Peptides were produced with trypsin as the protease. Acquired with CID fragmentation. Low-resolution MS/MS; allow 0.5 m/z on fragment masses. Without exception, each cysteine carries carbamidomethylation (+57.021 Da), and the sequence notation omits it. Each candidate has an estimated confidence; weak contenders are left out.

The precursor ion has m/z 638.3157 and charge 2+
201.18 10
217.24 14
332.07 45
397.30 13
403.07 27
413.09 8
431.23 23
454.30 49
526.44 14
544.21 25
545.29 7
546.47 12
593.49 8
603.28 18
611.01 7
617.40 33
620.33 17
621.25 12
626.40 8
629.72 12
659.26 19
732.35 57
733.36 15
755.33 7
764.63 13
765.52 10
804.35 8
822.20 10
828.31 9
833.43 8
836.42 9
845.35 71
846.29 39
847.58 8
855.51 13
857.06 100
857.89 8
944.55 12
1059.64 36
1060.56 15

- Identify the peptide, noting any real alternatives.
  SEDVLDYGPFK(+6) (confident, 99%)

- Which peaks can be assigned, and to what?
  217.24 = b2 | 332.07 = b3 | 397.30 = y3 | 413.09 = b4-H2O | 431.23 = b4 | 454.30 = y4 | 544.21 = b5 | 545.29 = b5+i | 617.40 = y5 | 659.26 = b6 | 732.35 = y6 | 733.36 = y6+i | 804.35 = b7-H2O | 845.35 = y7 | 846.29 = y7+i | 944.55 = y8 | 1059.64 = y9 | 1060.56 = y9+i

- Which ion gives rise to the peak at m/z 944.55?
  For m/z 944.55, the assignment is y8: the last 8 residues (VLDYGPFK), charge 1+.